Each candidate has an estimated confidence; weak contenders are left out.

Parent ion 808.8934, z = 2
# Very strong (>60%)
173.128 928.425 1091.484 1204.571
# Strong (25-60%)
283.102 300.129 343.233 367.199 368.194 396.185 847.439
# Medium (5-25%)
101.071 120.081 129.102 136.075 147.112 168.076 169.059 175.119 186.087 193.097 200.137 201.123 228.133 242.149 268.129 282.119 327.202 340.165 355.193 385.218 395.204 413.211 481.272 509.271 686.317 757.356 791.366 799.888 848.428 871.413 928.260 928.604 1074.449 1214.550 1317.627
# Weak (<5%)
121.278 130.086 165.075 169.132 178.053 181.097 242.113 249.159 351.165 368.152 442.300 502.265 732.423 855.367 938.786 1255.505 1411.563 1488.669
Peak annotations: 175.119 y1; 686.317 y5; 757.356 y6; 871.413 y7; 928.425 y8; 1091.484 y9; 1204.571 y10; 186.087 b2; 300.129 b3; 413.211 b4; 1074.449 y9-NH3; 168.076 b2-H2O; 169.059 b2-NH3; 282.119 b3-H2O; 283.102 b3-NH3; 395.204 b4-H2O; 396.185 b4-NH3; 509.271 b5-NH3; 101.071 a1; 385.218 a4; 799.888 precursor-H2O^2+; 200.137 internal NI-CO; 228.133 internal NI; 136.075 immonium Y
First choice: QGNIIYGNAGYYQR
How sure: 99%
Other contenders: -
Modified residues: none; Molecular formula: C72H105N21O22; Precursor error: -1.3 ppm; Matched intensity: 52%; Cleavages seen: 9 of 13; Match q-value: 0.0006; From protein: PDZ domain-containing protein (sort1, Q54GL5); Measured neutral mass: 1615.772 Da

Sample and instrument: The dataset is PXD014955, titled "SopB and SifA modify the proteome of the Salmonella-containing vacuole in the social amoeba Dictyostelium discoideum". Species listed for the study: Dictyostelium discoideum and Salmonella enterica subsp. enterica serovar Typhimurium str. 14028S. Proteolysis: trypsin. Acquired on Q Exactive with HCD.